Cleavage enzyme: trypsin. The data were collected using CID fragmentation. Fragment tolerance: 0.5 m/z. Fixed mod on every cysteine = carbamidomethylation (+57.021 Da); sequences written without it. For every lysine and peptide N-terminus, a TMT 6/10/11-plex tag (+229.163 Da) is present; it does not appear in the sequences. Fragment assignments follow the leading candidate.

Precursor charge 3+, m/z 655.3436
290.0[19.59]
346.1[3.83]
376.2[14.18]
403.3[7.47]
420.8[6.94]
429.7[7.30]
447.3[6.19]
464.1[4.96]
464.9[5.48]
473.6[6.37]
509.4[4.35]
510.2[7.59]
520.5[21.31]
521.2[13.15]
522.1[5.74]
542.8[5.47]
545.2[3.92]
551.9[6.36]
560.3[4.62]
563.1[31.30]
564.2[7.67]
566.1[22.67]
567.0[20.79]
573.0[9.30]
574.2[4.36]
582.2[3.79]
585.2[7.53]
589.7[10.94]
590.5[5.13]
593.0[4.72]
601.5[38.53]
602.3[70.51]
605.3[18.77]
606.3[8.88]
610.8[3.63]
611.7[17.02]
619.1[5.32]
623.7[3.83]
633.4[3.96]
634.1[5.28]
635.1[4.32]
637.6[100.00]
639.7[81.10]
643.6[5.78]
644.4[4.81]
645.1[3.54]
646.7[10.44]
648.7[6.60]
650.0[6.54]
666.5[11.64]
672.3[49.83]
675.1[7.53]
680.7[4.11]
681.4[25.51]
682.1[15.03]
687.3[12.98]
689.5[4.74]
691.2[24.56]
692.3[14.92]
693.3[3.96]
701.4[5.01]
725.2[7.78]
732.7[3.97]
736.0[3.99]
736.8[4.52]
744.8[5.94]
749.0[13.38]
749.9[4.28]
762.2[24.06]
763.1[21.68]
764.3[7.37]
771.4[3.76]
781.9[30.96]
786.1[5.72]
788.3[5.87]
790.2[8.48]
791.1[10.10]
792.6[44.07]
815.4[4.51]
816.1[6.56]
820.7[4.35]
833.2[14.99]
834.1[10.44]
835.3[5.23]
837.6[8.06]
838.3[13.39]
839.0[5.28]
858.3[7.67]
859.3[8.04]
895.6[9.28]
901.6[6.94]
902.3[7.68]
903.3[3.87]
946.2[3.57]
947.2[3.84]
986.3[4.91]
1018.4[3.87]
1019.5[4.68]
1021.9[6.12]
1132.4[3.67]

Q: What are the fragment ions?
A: y2 +DR = 290.0, y4 +CI = 563.1, y5 +Q = 691.2, y6 +A = 762.2, y7 +A = 833.2, y10++ +ACL = 589.7, y11++ +T = 639.7, b3 +EIL = 585.2, b6 +TTA = 858.3, b7 +C = 1018.4, b8++ +L = 566.1, b9++ +A = 602.3, b10++ +A = 637.6, b12++ +QC = 781.9, b13++ +I = 838.3, b14++ +D = 895.6, y4 M+1 = 564.2

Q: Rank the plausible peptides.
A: EILTTACLAAQCIDR, 99%

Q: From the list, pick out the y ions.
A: y2, y4, y5, y6, y7, y10 and y11.

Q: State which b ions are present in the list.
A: b3, b6, b7, b8, b9, b10, b12, b13 and b14.